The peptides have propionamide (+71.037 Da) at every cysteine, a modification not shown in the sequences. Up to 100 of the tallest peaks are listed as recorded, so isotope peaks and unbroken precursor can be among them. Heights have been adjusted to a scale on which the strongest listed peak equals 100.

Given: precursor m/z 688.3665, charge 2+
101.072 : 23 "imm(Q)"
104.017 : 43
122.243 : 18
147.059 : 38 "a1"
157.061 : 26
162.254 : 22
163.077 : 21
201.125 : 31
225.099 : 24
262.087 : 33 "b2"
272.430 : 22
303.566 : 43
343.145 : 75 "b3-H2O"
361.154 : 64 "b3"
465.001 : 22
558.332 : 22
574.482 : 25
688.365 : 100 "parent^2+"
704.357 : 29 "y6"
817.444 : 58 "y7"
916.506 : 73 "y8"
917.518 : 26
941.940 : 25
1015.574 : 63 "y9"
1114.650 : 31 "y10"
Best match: CSVVVINSQLDK (0.90)
Modified residues: only the fixed ones
Elemental formula: C58H102N16O20S
Monoisotopic mass: 1374.7177 Da
Precursor error: +0.5 ppm
Backbone bonds with an ion: 5 of 11
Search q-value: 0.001
Protein: Acyl-coenzyme A thioesterase THEM4 (THEM4, A1A4L1)
Taxon: Bos taurus
Observed mass: 1374.718 Da
Peptide ends: one end was not made by the enzyme
Residues the ladder does not order: C1-S2, N7-K12

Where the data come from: Organism of origin: Bos taurus. Experimental condition: strain: German Holstein; material: kidney cortex and medulla; medium: total mixed ration, 15% crude protein. The sample was digested using trypsin. The instrument used was Q Exactive HF.